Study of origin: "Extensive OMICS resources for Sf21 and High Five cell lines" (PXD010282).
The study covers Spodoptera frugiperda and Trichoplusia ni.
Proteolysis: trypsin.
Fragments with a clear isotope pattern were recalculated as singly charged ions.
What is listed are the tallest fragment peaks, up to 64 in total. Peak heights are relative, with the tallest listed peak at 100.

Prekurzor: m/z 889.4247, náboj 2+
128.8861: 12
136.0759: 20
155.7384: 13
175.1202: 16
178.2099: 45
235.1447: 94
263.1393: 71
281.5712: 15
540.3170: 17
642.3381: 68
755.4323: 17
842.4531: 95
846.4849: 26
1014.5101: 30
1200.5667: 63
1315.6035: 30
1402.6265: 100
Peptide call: YVISDGEGN(deam)SLPC(cam)PLR
How sure: 98%
Modified residues: deamidation on N9 and carbamidomethylation on C13
Monoisotopic mass: 1776.8353 Da
Explained intensity: 83%
Taxon: Trichoplusia ni
Observed mass: 1776.835 Da
Order not shown by the fragments: Y1-V2, G6-E7, G8-N9, P12-L15
Labelled peaks:
128.8861: 12 ?
136.0759: 20 Y immonium
155.7384: 13 ?
175.1202: 16 y1
178.2099: 45 ?
235.1447: 94 a2
263.1393: 71 b2
281.5712: 15 ?
540.3170: 17 ?
642.3381: 68 y5
755.4323: 17 y6
842.4531: 95 y7
846.4849: 26 ?
1014.5101: 30 y9
1200.5667: 63 y11
1315.6035: 30 y12
1402.6265: 100 y13